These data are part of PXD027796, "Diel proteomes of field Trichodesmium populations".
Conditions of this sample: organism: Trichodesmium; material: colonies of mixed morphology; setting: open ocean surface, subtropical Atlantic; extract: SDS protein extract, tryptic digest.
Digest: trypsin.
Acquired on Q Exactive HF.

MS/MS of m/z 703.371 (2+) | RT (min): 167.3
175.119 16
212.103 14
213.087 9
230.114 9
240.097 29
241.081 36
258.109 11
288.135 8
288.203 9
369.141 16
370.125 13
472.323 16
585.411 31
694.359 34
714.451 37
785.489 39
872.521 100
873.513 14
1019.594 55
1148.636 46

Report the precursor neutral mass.
Result 1404.727 Da; calc: (m/z − 1.00728) × 2.

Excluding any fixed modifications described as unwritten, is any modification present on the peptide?
Negative.

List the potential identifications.
QEEFSAELAILR (0.99)

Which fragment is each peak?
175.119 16 y1
212.103 14 unassigned
213.087 9 unassigned
230.114 9 a2
240.097 29 b2-H2O
241.081 36 b2-NH3
258.109 11 b2
288.135 8 unassigned
288.203 9 y2
369.141 16 b3-H2O
370.125 13 b3-NH3
472.323 16 y4
585.411 31 y5
694.359 34 precursor-H2O 2+
714.451 37 y6
785.489 39 y7
872.521 100 y8
873.513 14 unassigned
1019.594 55 y9
1148.636 46 y10